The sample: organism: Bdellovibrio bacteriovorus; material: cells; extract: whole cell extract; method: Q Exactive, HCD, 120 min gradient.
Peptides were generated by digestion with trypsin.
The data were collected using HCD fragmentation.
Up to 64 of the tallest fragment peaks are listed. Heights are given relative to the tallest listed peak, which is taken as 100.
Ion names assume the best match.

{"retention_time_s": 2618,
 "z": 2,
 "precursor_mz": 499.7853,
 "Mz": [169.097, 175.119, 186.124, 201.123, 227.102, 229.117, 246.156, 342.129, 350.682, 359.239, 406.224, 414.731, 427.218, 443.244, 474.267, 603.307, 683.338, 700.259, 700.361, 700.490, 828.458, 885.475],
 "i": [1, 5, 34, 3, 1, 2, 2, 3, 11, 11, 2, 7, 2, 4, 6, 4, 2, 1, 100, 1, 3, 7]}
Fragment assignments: 175.119 [y1], 246.156 [y2], 359.239 [y3], 474.267 [y4], 603.307 [y5], 700.361 [y6], 350.682 [y6(2+)], 828.458 [y7], 414.731 [y7(2+)], 885.475 [y8], 443.244 [y8(2+)], 683.338 [y6-NH3], 406.224 [y7-NH3(2+)], 186.124 [int GK], 201.123 [int DI-CO], 227.102 [int PE], 229.117 [int DI], 342.129 [int PED]
Suggested sequence: IGKPEDIAR (prob. 99%)
Modifications: none
Elemental formula: C43H75N13O14
Calculated monoisotopic mass: 997.5556 Da
Precursor mass error: +0.4 ppm
Explained intensity: 97%
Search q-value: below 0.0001
Protein's organism: Bdellovibrio bacteriovorus
Observed mass: 997.556 Da